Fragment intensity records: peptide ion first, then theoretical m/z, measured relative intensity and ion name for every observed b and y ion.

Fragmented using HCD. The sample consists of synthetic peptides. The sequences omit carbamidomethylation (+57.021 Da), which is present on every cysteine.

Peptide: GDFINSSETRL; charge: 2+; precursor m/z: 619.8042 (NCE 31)
132.102 70 y1
173.056 30 b2
288.203 30 y2
320.124 579 b3
389.251 100 y3
433.208 50 b4
460.246 10 y8^2
518.293 60 y4
547.251 20 b5
605.325 200 y5
692.357 370 y6
806.400 999 y7
919.484 200 y8
1066.553 20 y9

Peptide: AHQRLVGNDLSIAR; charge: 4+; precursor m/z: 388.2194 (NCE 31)
175.119 240 y1
209.103 410 b2
223.640 10 y4^2
246.156 390 y2
247.135 40 b4^2
303.677 100 b5^2
337.162 40 b3
353.211 180 b6^2
359.240 320 y3
381.722 100 b7^2
438.744 190 b8^2
446.272 999 y4
493.263 50 b4
496.257 519 b9^2
606.347 60 b5
607.354 10 y11^2
705.415 50 b6
762.437 50 b7
876.480 20 b8
991.507 60 b9

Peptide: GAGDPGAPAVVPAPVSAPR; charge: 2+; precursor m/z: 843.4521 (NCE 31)
186.087 10 b3
272.172 20 y2
301.114 50 b4
343.209 20 y3
398.167 40 b5
430.241 20 y4
455.188 40 b6
526.226 480 b7
580.843 50 y12^2
626.362 60 y6
693.399 110 y15^2
694.315 20 b9
697.399 20 y7
793.384 40 b10
794.452 659 y8
892.452 40 b11
893.520 240 y9
992.589 100 y10
1063.626 40 y11
1160.679 999 y12
1231.716 40 y13
1288.737 30 y14
1385.790 50 y15

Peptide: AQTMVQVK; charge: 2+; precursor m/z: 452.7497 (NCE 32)
147.113 180 y1
200.103 569 b2
246.181 210 y2
301.151 80 b3
302.678 20 y5^2
374.240 240 y3
473.308 400 y4
604.349 300 y5
705.396 999 y6

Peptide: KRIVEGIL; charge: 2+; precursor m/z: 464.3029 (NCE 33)
132.102 410 y1
245.186 60 y2
285.203 50 b2
313.703 10 b5^2
342.214 110 b6^2
398.287 20 b3
398.756 90 b7^2
400.255 30 y7^2
497.356 90 b4
626.398 220 b5
683.420 999 b6
796.504 390 b7
799.504 10 y7

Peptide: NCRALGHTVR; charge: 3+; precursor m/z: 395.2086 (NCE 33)
175.119 849 y1
216.095 140 b3^2
251.613 80 b4^2
256.651 350 y4^2
274.187 210 y2
275.081 40 b2
285.161 70 y5^2
375.235 999 y3
377.222 40 y7^2
431.182 220 b3
455.272 140 y8^2
502.219 210 b4
512.294 210 y4
535.288 290 y9^2
569.315 340 y5
615.303 80 b5
672.325 430 b6
682.399 50 y6

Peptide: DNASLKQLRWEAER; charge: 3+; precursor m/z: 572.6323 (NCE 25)
175.119 150 y1
230.077 440 b2
301.114 170 b3
375.199 50 y3
388.146 60 b4
423.714 80 y6^2
480.257 80 y7^2
501.230 20 b5
513.788 50 b9^2
544.286 320 y8^2
608.333 460 y9^2
664.875 360 y10^2
671.349 20 b11^2
690.321 50 y5
708.391 999 y11^2
743.910 689 y12^2
757.384 20 b7
771.389 120 b13^2

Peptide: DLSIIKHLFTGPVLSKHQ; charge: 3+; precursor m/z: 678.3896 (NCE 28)
147.076 480 y1
229.118 539 b2
284.135 529 y2
306.677 20 y5^2
316.150 410 b3
404.240 110 b7^2
404.737 829 y7^2
412.230 140 y3
429.234 170 b4
433.248 420 y8^2
460.782 210 b8^2
483.772 320 y9^2
499.262 380 y4
534.316 270 b9^2
542.318 110 b5
557.306 220 y10^2
584.840 220 b10^2
612.346 480 y5
613.351 420 b11^2
613.848 280 y11^2
661.877 80 b12^2
682.378 350 y12^2
711.415 350 y6
746.425 370 y13^2
767.953 110 b14^2
802.967 619 y14^2
807.472 100 b7
808.468 579 y7
811.469 60 b15^2
859.509 310 y15^2
865.489 579 y8
875.517 170 b16^2
903.025 999 y16^2
920.556 190 b8
944.046 70 b17^2
966.537 440 y9
1067.625 120 b9
1113.605 130 y10
1168.672 100 b10
1225.694 140 b11
1226.689 90 y11

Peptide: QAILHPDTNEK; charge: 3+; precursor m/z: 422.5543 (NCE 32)
147.113 170 y1
200.103 30 b2
276.155 50 y2
313.187 30 b3
352.167 350 y6^2
390.198 60 y3
420.696 320 y7^2
477.238 120 y8^2
491.246 230 y4
533.780 60 y9^2
560.275 10 b10^2
569.299 30 y10^2
606.273 200 y5
703.326 999 y6
840.385 50 y7
953.469 10 y8

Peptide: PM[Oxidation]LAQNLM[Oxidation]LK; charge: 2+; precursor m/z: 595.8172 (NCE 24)
147.113 150 y1
245.095 999 b2
260.197 200 y2
358.180 360 b3
407.232 150 y3
429.217 270 b4
520.316 90 y4
547.291 250 y9^2
557.275 90 b5
634.359 170 y5
671.318 80 b6
762.418 330 y6
784.402 80 b7
833.455 629 y7
931.438 100 b8
946.539 979 y8
1044.522 80 b9
1093.574 150 y9

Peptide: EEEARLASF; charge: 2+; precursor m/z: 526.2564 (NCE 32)
166.086 999 y1
253.118 569 y2
259.092 90 b2
593.341 140 y5
615.273 70 b5
664.378 290 y6
728.357 50 b6
793.420 639 y7
799.394 170 b7
886.427 130 b8
922.463 70 y8